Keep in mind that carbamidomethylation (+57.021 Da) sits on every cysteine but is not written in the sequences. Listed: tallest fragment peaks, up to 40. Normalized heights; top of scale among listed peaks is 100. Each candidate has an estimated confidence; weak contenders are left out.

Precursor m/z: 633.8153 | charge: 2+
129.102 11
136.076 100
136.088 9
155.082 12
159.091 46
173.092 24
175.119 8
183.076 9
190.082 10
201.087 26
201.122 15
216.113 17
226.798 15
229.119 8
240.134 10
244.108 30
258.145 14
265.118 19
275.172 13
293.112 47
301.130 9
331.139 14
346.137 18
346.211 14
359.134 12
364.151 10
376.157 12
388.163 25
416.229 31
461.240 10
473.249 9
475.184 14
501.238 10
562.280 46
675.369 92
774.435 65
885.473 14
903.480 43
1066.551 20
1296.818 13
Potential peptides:
- EAYEVLTDAQK (almost certain, 99%)
Modifications: none
Formula: C55H87N13O21
Mass error: +1.7 ppm
Order taken from the database: E1-A2, Q10-K11
Marked peaks:
m/z 275.172: y2
m/z 346.211: y3
m/z 461.240: y4
m/z 562.280: y5
m/z 675.369: y6
m/z 774.435: y7
m/z 903.480: y8
m/z 1066.551: y9
m/z 201.087: b2
m/z 364.151: b3
m/z 129.102: y1-H2O
m/z 258.145: y2-NH3
m/z 885.473: y8-H2O
m/z 183.076: b2-H2O
m/z 346.137: b3-H2O
m/z 475.184: b4-H2O
m/z 173.092: a2
m/z 201.122: internal EV-CO
m/z 229.119: internal EV
m/z 265.118: internal YE-CO
m/z 293.112: internal YE
m/z 136.076: imm(Y)

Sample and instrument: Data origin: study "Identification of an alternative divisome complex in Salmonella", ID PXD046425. Derived from Salmonella enterica subsp. enterica serovar Typhimurium str. SL1344. Enzyme used for proteolysis: trypsin. Instrument used: Orbitrap Exploris 240.